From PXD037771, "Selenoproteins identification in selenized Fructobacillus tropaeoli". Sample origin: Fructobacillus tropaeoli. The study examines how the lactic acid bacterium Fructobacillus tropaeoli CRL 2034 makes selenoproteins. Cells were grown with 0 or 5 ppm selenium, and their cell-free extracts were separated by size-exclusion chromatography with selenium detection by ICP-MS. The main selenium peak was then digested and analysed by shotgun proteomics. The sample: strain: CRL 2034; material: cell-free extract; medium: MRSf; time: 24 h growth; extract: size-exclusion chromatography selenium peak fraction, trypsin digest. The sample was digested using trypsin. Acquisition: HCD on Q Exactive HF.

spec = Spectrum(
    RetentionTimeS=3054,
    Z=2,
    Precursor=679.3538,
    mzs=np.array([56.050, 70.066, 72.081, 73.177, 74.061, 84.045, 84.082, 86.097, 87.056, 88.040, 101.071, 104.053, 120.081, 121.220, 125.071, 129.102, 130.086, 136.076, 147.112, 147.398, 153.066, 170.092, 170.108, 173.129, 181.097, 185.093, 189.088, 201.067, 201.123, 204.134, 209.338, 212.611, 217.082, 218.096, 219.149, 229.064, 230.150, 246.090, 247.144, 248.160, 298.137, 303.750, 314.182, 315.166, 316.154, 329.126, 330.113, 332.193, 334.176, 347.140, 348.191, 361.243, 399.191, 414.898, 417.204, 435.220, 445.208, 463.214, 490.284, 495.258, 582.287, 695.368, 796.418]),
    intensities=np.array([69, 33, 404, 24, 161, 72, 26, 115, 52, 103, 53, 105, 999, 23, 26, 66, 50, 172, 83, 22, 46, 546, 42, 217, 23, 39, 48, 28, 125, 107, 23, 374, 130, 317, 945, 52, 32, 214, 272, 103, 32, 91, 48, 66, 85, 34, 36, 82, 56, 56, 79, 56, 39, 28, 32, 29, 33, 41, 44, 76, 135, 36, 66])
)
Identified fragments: 72.081 immonium V | 74.061 immonium T | 84.045 immonium E-H2O | 84.082 immonium K-NH3 | 86.097 immonium L/I | 101.071 immonium Q | 120.081 immonium F | 129.102 y1-H2O | 130.086 y1-NH3 | 136.076 immonium Y | 147.112 y1 | 173.129 internal VT-CO | 189.088 internal SE-CO | 201.123 internal VT | 204.134 y2 | 217.082 internal SE | 219.149 a2 | 247.144 b2 | 314.182 y3-H2O | 315.166 y3-NH3 | 332.193 y3 | 334.176 b3 | 348.191 y6++ | 435.220 a4 | 445.208 b4-H2O | 463.214 b4 | 495.258 y4 | 582.287 y5 | 695.368 y6 | 796.418 y7
Interpretation: FVSEVTLSYQGK
Reliability: 0.99
Molecular formula: C62H96N14O20
From protein: Phosphocarrier protein HPr (FTRO_0040660, A0A3F3H1B3)
Species: Fructobacillus tropaeoli
Neutral mass: 1356.693 Da
Residues whose order the peaks leave open: F1-V2